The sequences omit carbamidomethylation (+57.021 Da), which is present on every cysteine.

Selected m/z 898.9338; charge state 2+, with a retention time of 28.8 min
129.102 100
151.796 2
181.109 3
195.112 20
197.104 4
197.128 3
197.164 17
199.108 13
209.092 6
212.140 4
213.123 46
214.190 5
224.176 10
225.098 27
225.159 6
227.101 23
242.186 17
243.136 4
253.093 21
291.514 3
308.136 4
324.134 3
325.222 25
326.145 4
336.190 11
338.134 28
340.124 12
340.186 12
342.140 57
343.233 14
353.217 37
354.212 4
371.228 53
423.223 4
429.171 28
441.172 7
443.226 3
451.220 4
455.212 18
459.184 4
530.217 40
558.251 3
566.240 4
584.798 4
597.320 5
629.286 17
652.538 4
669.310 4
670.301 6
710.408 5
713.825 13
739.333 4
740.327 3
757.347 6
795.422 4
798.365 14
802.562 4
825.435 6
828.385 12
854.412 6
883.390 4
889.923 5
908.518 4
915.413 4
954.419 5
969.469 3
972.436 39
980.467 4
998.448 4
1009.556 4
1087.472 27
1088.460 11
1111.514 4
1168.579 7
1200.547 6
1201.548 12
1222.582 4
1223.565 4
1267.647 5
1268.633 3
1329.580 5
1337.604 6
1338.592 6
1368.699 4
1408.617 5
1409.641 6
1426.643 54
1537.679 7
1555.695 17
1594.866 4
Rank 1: KIEPELDGSAQVTSHDA, probability 99%
Precursor error: -3.2 ppm
Matched intensity: 63%
Cleavages seen: 14 of 16
Species: Homo sapiens
Neutral mass: 1795.853 Da
Labelled peaks:
internal SH-CO	197.10
internal EP-CO	199.11
internal EP-H2O	209.09
a2	214.19
b2-H2O	224.18
internal SH	225.10
b2-NH3	225.16
internal EP	227.10
b2	242.19
internal IE	243.14
internal HD	253.09
internal TSH-H2O	308.14
y3-H2O	324.13
internal TSH	326.15
internal SHD	340.12
internal IEP	340.19
y3	342.14
a3	343.23
b3-H2O	353.22
b3	371.23
y4	429.17
internal TSHD	441.17
internal PELD	455.21
y5	530.22
b11^2+	584.80
b5	597.32
y6	629.29
b6	710.41
y14^2+	713.83
y7-H2O	739.33
y7-NH3	740.33
y7	757.35
b7	825.44
y8	828.39
b16^2+	854.41
prec-H2O^2+	889.92
y9	915.41
y10-H2O	954.42
y10	972.44
y11	1087.47
b11	1168.58
y12	1200.55
b12	1267.65
y13	1329.58
b13	1368.70
y14-H2O	1408.62
y14	1426.64
y15-H2O	1537.68
y15	1555.70

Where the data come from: The specimen is from Homo sapiens. Conditions of this sample: clinical group: rheumatoid arthritis; material: CD14+ monocytes; treatment: tocilizumab; time: 4 months; method: LC-MS/MS Q Exactive. These are HCD spectra.